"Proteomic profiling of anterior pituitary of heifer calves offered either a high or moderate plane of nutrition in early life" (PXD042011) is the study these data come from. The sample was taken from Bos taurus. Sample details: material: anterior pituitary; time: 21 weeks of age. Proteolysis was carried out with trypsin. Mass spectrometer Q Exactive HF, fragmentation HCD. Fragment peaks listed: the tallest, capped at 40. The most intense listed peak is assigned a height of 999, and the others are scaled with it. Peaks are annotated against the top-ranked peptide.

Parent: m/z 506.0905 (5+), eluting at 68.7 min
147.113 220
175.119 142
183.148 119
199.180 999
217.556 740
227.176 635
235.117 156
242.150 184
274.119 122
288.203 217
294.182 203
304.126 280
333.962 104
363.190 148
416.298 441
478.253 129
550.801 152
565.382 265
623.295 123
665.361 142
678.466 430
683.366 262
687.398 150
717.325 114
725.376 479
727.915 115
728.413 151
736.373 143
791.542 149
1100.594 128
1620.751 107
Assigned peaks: {"y1 +K": 147.113, "y3 +LR": 416.298, "y9": 1100.594, "y9^2+": 550.801, "y12^2+ +LIQ": 727.915, "b7": 683.366, "b7-H2O": 665.361, "y12^2+ isotope": 728.413}
Likeliest peptide: VPLSANTYLLLIQPHHTPDLRK
Match probability: 0.60
Other possibilities: none found